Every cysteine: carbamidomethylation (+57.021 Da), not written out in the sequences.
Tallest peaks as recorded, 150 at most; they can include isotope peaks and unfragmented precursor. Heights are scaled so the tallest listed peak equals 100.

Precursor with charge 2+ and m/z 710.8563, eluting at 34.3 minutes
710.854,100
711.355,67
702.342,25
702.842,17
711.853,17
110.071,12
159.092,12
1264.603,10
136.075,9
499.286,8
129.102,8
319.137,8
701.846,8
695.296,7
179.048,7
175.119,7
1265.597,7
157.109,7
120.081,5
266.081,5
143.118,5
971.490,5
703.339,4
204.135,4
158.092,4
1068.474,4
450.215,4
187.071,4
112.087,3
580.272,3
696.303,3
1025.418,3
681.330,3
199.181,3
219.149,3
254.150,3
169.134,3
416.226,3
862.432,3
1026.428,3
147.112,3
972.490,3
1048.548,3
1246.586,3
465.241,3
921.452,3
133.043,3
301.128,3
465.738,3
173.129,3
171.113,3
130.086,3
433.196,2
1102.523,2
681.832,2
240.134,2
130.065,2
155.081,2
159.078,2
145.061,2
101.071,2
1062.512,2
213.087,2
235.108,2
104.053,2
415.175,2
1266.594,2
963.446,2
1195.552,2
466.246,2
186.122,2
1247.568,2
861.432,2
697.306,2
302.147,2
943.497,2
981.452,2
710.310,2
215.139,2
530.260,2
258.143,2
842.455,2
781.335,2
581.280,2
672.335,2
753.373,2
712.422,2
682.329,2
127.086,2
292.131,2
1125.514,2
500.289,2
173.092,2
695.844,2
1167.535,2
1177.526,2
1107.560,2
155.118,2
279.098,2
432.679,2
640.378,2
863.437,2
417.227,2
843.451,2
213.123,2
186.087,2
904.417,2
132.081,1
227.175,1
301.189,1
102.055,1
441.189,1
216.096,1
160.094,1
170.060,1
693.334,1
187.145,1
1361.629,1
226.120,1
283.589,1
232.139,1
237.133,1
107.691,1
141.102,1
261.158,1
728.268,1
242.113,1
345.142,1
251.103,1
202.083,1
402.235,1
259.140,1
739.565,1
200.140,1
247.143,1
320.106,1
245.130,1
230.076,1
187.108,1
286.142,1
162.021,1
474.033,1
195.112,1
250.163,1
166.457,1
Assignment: RPVSSIAMEMSGR [secure]
Calculated mass: 1419.6963 Da; Intensity explained: 53%; Cleavages seen: 10 of 12; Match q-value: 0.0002; Protein match: Mucin-21 (MUC21, Q5SSG8); Position in protein: 550-562; Organism: Homo sapiens
What each peak is:
| m/z | ion |
|---|---|
| 175.119 | y1 |
| 232.139 | y2 |
| 450.215 | y4 |
| 781.335 | y7 |
| 981.452 | y9 |
| 1068.474 | y10 |
| 1167.535 | y11 |
| 1264.603 | y12 |
| 640.378 | b6 |
| 842.455 | b8 |
| 971.490 | b9 |
| 1102.523 | b10 |
| 1246.586 | b12 |
| 157.109 | y1-H2O |
| 158.092 | y1-NH3 |
| 302.147 | y3-NH3 |
| 963.446 | y9-H2O |
| 1247.568 | y12-NH3 |
| 237.133 | b2-NH3 |
| 943.497 | a9 |
| 701.846 | precursor-H2O++ |
| 702.342 | precursor-NH3++ |
| 710.854 | precursor++ |
| 102.055 | E immonium |
| 104.053 | M immonium |
| 112.087 | R-NH3 immonium |
| 702.842 | precursor-NH3++ M+1 |
| 703.339 | precursor-NH3++ M+2 |
| 711.355 | precursor++ M+1 |
| 711.853 | precursor++ M+2 |
| 843.451 | b8 M+1 |
| 972.490 | b9 M+1 |
| 1265.597 | y12 M+1 |
| 1266.594 | y12 M+2 |

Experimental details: The sample was prepared from Homo sapiens. Saliva from people presenting with symptoms suggestive of tuberculosis was profiled by label-free shotgun proteomics to find candidate diagnostic protein biomarkers. Eleven confirmed TB cases were age-matched with eleven patients with other respiratory diseases, and pooled TB and non-TB samples were also run. The sample: material: saliva. The peptides result from digestion with trypsin. Note that the data were acquired on Q Exactive with HCD fragmentation.